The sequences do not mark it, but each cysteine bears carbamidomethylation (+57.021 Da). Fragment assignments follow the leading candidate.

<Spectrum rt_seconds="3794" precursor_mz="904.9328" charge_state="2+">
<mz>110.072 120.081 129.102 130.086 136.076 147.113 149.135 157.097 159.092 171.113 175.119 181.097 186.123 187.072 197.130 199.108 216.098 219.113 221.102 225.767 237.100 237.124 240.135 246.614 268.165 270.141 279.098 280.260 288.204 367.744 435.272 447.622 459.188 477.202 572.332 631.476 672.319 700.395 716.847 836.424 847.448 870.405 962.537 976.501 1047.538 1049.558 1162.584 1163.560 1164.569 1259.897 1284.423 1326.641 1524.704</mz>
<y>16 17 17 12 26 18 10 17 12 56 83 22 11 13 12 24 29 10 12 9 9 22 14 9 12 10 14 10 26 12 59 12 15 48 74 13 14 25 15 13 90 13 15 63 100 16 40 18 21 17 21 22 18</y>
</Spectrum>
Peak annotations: imm. H = 110.072, imm. F = 120.081, a2+ = 129.102, imm. Y = 136.076, b2+ = 157.097, internal PT-CO = 171.113, y1+ = 175.119, internal PT-H2O = 181.097, internal GE = 187.072, internal PT = 199.108, internal YD = 279.098, y2+ = 288.204, y3+ = 435.272, internal PTYD = 477.202, y4+ = 572.332, y5+ = 700.395, y7+ = 976.501, y8+ = 1047.538
Interpretation: VGEPTYDAEFQHFLR [99%]
Mods: none; Calculated monoisotopic mass: 1807.8529 Da; Precursor mass error: -1.1 ppm; Explained intensity: 54%; Cleavages seen: 8 of 14; Protein's organism: Homo sapiens; Precursor neutral mass: 1807.851 Da

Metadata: Material from Homo sapiens was analysed. MS/MS fragmentation: HCD.